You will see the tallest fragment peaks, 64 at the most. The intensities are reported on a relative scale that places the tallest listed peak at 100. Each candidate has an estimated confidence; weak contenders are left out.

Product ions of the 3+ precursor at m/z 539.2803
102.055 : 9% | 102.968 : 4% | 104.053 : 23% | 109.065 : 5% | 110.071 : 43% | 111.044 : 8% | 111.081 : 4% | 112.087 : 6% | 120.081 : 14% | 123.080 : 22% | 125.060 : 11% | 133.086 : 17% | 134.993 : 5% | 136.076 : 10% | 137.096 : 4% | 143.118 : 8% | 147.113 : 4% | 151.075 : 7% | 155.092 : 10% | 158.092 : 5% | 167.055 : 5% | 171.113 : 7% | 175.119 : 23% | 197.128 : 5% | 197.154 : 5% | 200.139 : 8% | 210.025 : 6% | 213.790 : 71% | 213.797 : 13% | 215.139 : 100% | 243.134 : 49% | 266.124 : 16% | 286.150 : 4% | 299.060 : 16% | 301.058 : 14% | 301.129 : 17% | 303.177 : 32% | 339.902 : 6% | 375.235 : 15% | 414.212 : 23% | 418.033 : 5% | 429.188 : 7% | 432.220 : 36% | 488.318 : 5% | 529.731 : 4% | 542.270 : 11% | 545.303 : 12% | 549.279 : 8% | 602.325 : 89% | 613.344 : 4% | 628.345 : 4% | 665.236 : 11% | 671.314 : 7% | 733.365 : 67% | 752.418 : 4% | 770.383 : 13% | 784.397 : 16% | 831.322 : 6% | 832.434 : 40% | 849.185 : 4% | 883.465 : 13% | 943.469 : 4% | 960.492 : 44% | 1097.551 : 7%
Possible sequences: {"LELYHQVMGLEAGR": "very high"}
Calculated mass: 1614.8188 Da | Mass error: +0.2 ppm | Backbone bonds with an ion: 10 of 13 | Observed mass: 1614.819 Da | Residues whose order the peaks leave open: L1-E2, L3-Y4, A12-G13
Labelled peaks:
175.12 y1
303.18 y3
432.22 y4
545.30 y5
602.33 y6
733.37 y7
832.43 y8
960.49 y9
1097.55 y10
549.28 y10++
243.13 b2
784.40 b6
883.47 b7
158.09 y1-NH3
286.15 y3-NH3
414.21 y4-H2O
943.47 y9-NH3
215.14 a2
143.12 internal-GL-CO
171.11 internal-GL
266.12 internal-HQ
301.13 internal-YH
429.19 internal-YHQ
542.27 internal-LYHQ
102.06 imm(E)
104.05 imm(M)
110.07 imm(H)
112.09 imm(R-NH3)
136.08 imm(Y)

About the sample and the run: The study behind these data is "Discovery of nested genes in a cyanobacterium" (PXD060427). Species of origin: Synechocystis sp. PCC 6803. The sample: strain: PCC 6803; material: cells; genotype: wild type with plasmid pVZ322S expressing Chr1_116115-3xFLAG; treatment: bait: Chr1_116115-3xFLAG; time: 24 h after rhamnose induction; medium: CD medium (high-density cultivation); extract: anti-FLAG co-immunoprecipitation eluate. The digest was prepared with trypsin. Acquired on Q Exactive HF. The software merged each recognised isotope cluster into one peak at charge 1.